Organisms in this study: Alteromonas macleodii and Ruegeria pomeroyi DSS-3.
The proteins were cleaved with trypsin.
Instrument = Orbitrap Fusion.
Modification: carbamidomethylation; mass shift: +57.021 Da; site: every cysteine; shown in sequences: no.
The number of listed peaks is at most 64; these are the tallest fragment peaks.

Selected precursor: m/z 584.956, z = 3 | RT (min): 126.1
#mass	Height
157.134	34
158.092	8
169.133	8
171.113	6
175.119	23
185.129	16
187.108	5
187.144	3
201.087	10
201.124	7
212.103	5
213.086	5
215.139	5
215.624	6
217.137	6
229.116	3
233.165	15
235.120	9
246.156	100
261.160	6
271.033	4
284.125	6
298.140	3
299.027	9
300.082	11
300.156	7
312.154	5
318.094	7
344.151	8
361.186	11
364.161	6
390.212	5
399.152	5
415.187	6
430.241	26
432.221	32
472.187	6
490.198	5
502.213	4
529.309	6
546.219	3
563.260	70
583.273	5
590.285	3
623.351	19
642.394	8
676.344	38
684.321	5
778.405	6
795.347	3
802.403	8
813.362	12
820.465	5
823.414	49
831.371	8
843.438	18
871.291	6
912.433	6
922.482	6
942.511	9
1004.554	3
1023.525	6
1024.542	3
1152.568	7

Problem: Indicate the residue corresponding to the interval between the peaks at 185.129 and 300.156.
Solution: The separation is 115.027, consistent with aspartate (D) at residue mass 115.027.

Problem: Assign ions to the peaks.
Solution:
175.119 → y1
246.156 → y2
361.186 → y3
432.221 → y4
563.260 → y5
676.344 → y6
823.414 → y7
922.482 → y8
1023.525 → y9
1152.568 → y10
185.129 → b2
300.156 → b3
415.187 → b4
502.213 → b5
831.371 → b8
158.092 → y1-17
583.273 → b6-18
813.362 → b8-18
912.433 → b9-18
157.134 → a2
187.108 → internal SV
201.124 → internal TV
233.165 → internal FL-28
261.160 → internal FL
300.082 → internal DDS-18
318.094 → internal DDS

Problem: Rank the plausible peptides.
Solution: ALDDSVETVFLMADAR
P(correct): 0.99
Runners-up: none

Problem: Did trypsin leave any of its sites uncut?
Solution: None present.